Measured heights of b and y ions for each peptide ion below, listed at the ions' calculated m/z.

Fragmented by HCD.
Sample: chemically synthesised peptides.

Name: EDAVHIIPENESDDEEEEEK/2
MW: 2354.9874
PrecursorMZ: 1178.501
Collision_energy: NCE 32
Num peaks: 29
147.113 4 y1
245.077 5 b2
276.155 9 y2
316.114 11 b3
405.198 6 y3
415.182 4 b4
534.241 28 y4
552.241 93 b5
663.283 8 y5
665.325 100 b6
778.409 55 b7
789.800 3 y13++
792.326 14 y6
907.353 13 y7
971.413 10 y16++
1004.505 2 b9
1022.380 4 y8
1056.466 2 y18++
1109.412 9 y9
1238.454 4 y10
1247.590 1 b11
1352.497 10 y11
1449.649 3 b13
1481.540 3 y12
1564.676 2 b14
1578.593 91 y13
1691.677 29 y14
1804.761 9 y15
1941.820 2 y16

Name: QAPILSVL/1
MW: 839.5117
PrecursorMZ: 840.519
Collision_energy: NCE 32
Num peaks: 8
200.103 47 b2
231.170 24 y2
297.156 67 b3
410.240 44 b4
431.286 20 y4
523.324 57 b5
610.356 34 b6
641.423 100 y6

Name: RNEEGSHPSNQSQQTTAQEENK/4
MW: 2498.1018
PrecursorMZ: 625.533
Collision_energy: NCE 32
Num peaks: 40
147.113 6 y1
261.156 23 y2
265.122 2 b4++
271.151 4 b2
324.153 1 y5++
337.149 2 b6++
359.672 1 y6++
390.198 11 y3
400.194 9 b3
405.678 20 b7++
412.850 4 b11+++
441.861 9 b12+++
454.204 2 b8++
484.547 2 b13+++
497.720 14 b9++
519.241 25 y4
527.233 7 b14+++
529.237 8 b4
554.742 49 b10++
560.916 9 b15+++
586.258 4 b5
618.771 100 b11++
632.294 1 y11++
647.299 30 y5
662.287 50 b12++
673.290 22 b6
718.337 62 y6
726.317 40 b13++
790.346 24 b14++
810.349 79 b7
819.384 59 y7
840.870 2 b15++
891.393 1 b16++
907.402 1 b8
920.432 49 y8
926.912 1 b17++
994.434 2 b9
1048.491 15 y9
1108.477 3 b10
1176.549 1 y10

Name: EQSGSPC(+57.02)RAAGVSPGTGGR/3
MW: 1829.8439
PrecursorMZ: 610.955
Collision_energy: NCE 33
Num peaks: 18
175.119 2 y1
258.108 5 b2
272.646 17 y6++
289.162 2 y3
316.162 5 y7++
390.210 3 y4
447.231 11 y5
543.294 2 y12++
544.284 33 y6
623.309 3 y13++
631.316 23 y7
671.836 63 y14++
715.352 12 y15++
730.384 3 y8
743.863 29 y16++
787.379 100 y17++
858.443 4 y10
929.480 3 y11

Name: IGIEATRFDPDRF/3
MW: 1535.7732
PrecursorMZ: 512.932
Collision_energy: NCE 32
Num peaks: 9
171.113 6 b2
284.197 1 b3
322.187 1 y2
534.267 6 y4
562.778 16 y9++
627.299 22 y10++
649.294 4 y5
683.841 19 y11++
712.352 100 y12++

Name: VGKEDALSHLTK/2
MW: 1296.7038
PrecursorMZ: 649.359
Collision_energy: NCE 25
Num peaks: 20
147.113 21 y1
248.160 31 y2
285.192 12 b3
361.245 11 y3
414.235 24 b4
469.241 7 b9++
498.303 7 y4
525.783 10 b10++
529.262 19 b5
571.314 57 y10++
576.306 19 b11++
585.336 100 y5
599.825 58 y11++
698.420 15 y6
713.383 15 b7
769.457 25 y7
884.484 35 y8
937.474 6 b9
1013.526 48 y9
1050.558 24 b10

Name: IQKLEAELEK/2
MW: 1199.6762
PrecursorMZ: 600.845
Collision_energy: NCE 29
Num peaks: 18
147.113 15 y1
242.150 51 b2
276.155 6 y2
370.245 5 b3
389.239 9 y3
480.274 34 y8++
483.329 9 b4
518.282 5 y4
544.303 16 y9++
589.319 16 y5
612.372 3 b5
718.362 32 y6
812.451 4 b7
831.446 62 y7
925.535 2 b8
959.541 100 y8
1054.578 3 b9
1087.599 5 y9

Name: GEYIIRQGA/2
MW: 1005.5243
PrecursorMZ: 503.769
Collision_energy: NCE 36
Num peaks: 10
147.076 2 y2
187.071 22 b2
275.135 4 y3
350.135 18 b3
431.236 29 y4
463.219 2 b4
544.320 100 y5
657.404 59 y6
732.404 3 b6
820.468 42 y7